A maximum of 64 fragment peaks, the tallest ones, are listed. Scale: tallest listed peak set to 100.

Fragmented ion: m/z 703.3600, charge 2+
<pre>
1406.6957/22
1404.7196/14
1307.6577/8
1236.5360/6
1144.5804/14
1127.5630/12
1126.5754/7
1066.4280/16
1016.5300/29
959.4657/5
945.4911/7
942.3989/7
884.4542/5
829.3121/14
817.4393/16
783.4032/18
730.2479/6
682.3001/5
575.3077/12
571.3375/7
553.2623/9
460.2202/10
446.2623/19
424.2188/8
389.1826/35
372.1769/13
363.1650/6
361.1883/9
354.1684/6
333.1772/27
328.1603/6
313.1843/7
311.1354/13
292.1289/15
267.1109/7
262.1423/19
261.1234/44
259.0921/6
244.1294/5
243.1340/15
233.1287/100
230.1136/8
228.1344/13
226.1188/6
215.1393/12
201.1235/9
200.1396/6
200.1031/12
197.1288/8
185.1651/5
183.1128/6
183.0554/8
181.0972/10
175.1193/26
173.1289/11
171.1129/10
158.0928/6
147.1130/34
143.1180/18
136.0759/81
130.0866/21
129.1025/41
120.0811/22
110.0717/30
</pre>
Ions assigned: y1 +K (147.1130) | y2 +D (262.1423) | y3 +A (333.1772) | y4 +I (446.2623) | y5 +E (575.3077) | y7 +LE (817.4393) | y8 +Q (945.4911) | y9 +A (1016.5300) | y10 +Q (1144.5804) | y11 +Y (1307.6577) | b2 +PY (261.1234) | b3 +Q (389.1826) | b4 +A (460.2202) | y1-H2O (129.1025) | y1-NH3 (130.0866) | y2-H2O (244.1294) | y10-H2O (1126.5754) | y10-NH3 (1127.5630) | a2 (233.1287) | a3 (361.1883) | QA internal (200.1031) | LE-CO internal (215.1393) | LE internal (243.1340) | EE internal (259.0921) | YQ internal (292.1289) | QAQ internal (328.1603) | LEE-H2O internal (354.1684) | YQA internal (363.1650) | LEE internal (372.1769) | immonium Y (136.0759)
Leading candidate: PYQAQLEEIADK at M+1 90%; or QYAPPIFMVPDK 5%
Elemental formula: C62H97N15O22
Cleavages seen: 10 of 11
Residues whose order the peaks leave open: L6-E7

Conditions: Species listed for the study: Spodoptera frugiperda and Trichoplusia ni. Experimental condition: strain: Sf21; material: cells; extract: tryptic peptides, high pH reversed-phase prefractionated; method: MaxQuant Andromeda peak list, HCD FTMS. Protein cleavage by trypsin. Fragment peaks have been charge-reduced to 1+ wherever their charge could be determined.